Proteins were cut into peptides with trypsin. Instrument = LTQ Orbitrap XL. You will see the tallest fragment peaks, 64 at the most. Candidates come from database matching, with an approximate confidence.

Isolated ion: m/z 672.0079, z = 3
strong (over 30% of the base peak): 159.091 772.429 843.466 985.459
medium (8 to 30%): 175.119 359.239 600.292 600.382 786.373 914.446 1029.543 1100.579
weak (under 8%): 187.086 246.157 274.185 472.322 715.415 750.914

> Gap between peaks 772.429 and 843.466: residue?
Gap of 71.037 observed, consistent with residue mass 71.037 for alanine (A).

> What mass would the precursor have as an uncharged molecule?
2013.002 Da. Working: subtract the proton mass 1.00728 from the m/z, then multiply by 3.

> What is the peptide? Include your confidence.
KVDEQWQAWAGDQLLAR (high)

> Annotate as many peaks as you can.
* 159.091 = imm W
* 175.119 = y1
* 246.157 = y2
* 359.239 = y3
* 472.322 = y4
* 600.292 = b5
* 600.382 = y5
* 715.415 = y6
* 772.429 = y7
* 786.373 = b6
* 843.466 = y8
* 914.446 = b7
* 985.459 = b8
* 1029.543 = y9
* 1100.579 = y10

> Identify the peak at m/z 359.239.
m/z 359.239 is y3: the last 3 residues (LAR), charge 1+.

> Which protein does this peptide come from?
tRNA 5-methylaminomethyl-2-thiouridine biosynthesis bifunctional protein MnmC (mnmC, Q88M24), residues 425 to 441.

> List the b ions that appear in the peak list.
b5, b6, b7 and b8.